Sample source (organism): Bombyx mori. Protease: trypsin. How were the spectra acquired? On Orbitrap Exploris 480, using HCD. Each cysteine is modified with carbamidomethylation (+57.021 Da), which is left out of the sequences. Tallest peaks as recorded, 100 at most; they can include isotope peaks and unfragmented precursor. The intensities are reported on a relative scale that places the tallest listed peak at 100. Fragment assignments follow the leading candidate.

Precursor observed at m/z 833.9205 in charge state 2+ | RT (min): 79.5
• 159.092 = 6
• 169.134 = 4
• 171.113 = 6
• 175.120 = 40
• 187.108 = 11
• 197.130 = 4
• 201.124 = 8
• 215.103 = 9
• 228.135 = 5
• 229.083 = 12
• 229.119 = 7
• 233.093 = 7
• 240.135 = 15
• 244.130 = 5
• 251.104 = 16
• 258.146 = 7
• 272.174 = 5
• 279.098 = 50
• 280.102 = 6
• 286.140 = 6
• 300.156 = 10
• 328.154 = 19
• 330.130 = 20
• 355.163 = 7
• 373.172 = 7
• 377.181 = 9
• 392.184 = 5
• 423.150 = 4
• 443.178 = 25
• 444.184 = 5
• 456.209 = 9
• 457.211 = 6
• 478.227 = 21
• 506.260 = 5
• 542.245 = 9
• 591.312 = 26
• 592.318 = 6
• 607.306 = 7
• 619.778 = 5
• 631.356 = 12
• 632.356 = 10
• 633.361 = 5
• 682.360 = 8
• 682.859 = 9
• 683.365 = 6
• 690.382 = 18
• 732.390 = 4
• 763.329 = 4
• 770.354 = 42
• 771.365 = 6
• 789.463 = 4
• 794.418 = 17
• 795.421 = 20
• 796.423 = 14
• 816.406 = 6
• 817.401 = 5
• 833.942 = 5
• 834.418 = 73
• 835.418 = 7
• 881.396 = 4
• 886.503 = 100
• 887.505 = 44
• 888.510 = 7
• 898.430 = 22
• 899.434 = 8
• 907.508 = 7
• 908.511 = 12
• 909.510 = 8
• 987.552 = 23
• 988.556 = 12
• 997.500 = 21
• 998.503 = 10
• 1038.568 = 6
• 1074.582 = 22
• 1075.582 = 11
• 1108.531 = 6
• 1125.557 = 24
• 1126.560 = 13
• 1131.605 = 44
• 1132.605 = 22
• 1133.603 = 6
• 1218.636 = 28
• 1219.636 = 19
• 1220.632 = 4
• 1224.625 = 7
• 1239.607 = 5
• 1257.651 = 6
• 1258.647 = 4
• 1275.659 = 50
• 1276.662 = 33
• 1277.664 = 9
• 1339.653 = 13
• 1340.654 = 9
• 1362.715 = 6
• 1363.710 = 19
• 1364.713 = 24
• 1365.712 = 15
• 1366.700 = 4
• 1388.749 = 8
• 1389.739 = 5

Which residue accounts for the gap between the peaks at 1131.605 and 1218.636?
They sit 87.031 apart, and that matches serine (S) (residue mass 87.032).

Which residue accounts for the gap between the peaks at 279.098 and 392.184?
The spacing comes out at 113.086. That corresponds to leucine or isoleucine (L/I), residue mass 113.084.

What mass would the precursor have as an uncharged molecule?
The neutral mass is 1665.826 Da, from (m/z − 1.00728) × 2.

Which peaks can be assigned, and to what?
y1 175.12, y3 377.18, y4 478.23, y5 591.31, y6 690.38, y8 886.50, y9 987.55, y10 1074.58, y11 1131.61, y12 1218.64, y13 1275.66, y14 1388.75, b2 279.10, b3 392.18, y13-H2O 1257.65, b8-H2O 763.33, a2 251.10, internal PV-CO 169.13, internal LG 171.11, internal PV 197.13, internal DL-CO 201.12, internal DL 229.12, internal LGS-H2O 240.14, internal LGS 258.15, internal DLG 286.14, internal DLGS 373.17, b2 isotope 280.10, y5 isotope 592.32, y8 isotope 887.51, y8 2nd isotope 888.51, y9 isotope 988.56, y10 isotope 1075.58, y11 isotope 1132.61, y11 2nd isotope 1133.60, y12 isotope 1219.64, y12 2nd isotope 1220.63, y13-H2O isotope 1258.65, y13 isotope 1276.66, y13 2nd isotope 1277.66

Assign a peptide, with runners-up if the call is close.
* YDLGSGSTPVVLTSDR, probability 99%

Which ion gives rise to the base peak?
It is y8 at m/z 886.503: the last 8 residues (PVVLTSDR), charge 1+.

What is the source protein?
Hemolin (A0A8R2R804), residues 3837 to 3852; it is shared, with other genes numbering 8.

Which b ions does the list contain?
b2 and b3.

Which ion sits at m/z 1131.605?
mz=1131.605; ion=y11; description=the last 11 residues (GSTPVVLTSDR), charge 1+